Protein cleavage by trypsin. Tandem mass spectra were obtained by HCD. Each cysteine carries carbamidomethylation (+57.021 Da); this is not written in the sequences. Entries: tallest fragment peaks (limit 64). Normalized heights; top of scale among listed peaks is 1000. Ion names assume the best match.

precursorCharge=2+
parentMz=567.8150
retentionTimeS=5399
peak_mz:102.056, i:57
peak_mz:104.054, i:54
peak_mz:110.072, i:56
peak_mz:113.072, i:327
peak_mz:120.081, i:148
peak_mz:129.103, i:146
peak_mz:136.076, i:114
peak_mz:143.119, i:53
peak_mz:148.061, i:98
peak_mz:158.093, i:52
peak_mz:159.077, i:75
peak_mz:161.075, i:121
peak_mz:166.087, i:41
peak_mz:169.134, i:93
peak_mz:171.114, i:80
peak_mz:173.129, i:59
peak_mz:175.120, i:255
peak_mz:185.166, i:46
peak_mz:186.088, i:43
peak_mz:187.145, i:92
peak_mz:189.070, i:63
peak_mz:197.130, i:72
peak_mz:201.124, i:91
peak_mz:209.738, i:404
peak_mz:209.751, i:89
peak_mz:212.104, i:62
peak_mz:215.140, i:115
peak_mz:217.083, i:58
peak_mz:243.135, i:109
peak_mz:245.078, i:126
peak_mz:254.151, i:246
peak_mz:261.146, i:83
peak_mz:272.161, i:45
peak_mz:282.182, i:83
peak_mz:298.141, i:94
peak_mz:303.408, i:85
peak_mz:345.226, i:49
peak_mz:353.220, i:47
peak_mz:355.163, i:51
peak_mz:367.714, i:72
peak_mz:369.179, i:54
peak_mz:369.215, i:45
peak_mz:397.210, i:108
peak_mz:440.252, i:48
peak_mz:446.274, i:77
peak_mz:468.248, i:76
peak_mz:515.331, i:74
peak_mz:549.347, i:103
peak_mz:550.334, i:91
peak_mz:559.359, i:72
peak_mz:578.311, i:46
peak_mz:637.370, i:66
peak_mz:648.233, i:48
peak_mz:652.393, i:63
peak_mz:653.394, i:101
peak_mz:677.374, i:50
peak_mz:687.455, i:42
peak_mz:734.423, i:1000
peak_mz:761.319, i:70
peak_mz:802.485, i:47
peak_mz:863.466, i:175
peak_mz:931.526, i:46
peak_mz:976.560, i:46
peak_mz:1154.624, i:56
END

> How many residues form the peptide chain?
Number of residues: 10.

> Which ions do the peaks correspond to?
  175.12 y1
  550.33 y4
  637.37 y5
  734.42 y6
  367.71 y6++
  863.47 y7
  159.08 b2
  272.16 b3
  158.09 y1-NH3
  254.15 b3-H2O
  102.06 Imm-E
  136.08 Imm-Y

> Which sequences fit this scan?
1. ASLEPSYVLR (confidence 0.99)

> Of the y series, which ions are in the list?
y1, y4, y5, y6 and y7.

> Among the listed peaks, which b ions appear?
b2 and b3.

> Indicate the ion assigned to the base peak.
m/z 734.423 represents y6, namely the last 6 residues (PSYVLR), charge 1+.

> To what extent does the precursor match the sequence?
By calculation the m/z is 567.8113, which means an error of +6.5 ppm.